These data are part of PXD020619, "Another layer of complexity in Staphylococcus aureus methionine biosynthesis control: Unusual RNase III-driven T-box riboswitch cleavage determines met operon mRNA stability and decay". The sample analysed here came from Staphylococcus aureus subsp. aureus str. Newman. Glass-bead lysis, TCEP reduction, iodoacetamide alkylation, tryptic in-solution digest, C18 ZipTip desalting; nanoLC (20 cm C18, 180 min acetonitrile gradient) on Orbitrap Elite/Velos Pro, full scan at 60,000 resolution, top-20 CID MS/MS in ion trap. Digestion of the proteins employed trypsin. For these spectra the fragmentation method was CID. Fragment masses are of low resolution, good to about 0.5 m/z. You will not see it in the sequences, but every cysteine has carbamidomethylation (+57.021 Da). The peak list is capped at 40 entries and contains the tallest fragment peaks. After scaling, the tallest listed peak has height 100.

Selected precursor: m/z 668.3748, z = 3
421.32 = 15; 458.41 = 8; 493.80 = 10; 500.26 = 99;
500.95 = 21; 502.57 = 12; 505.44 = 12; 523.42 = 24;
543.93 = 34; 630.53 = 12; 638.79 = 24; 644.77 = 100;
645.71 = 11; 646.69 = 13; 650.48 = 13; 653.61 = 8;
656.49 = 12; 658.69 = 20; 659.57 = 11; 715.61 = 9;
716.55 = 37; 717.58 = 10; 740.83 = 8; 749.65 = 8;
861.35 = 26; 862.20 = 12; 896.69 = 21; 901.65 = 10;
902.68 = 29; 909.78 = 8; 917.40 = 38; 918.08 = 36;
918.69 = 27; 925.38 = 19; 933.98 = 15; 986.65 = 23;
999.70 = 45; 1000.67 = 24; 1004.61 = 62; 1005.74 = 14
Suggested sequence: APIGR[+10.0083]PSPMSPWGK[+8.0142]PTLGK[+8.0142] (99%)
Modified residues: a heavy SILAC label on R5, a heavy SILAC label on K14 and a heavy SILAC label on K19; Precursor mass error: -0.3 ppm; Bond coverage: 8 of 18; Protein: Large ribosomal subunit protein uL2 (rplB, A6QJ89); Protein positions: 239-257; Precursor neutral mass: 2002.103 Da; Residues whose order the peaks leave open: A1-P2, I3-M9, G13-K14, P15-L17
Ions assigned:
| m/z | ion |
|---|---|
| 493.80 | b10-H2O^2 |
| 500.26 | y9^2 or y14^3 |
| 505.44 | b5 or y5-H2O |
| 523.42 | y5 |
| 543.93 | y10^2 |
| 644.77 | b12^2 or y18^3 |
| 716.55 | y7 |
| 717.58 | y7 13C |
| 896.69 | b17^2 |
| 902.68 | y8 |
| 918.08 | y17^2 |
| 925.38 | b18^2 |
| 999.70 | y9 |
| 1000.67 | y9 13C |
| 1004.61 | b10 |
| 1005.74 | b10 13C |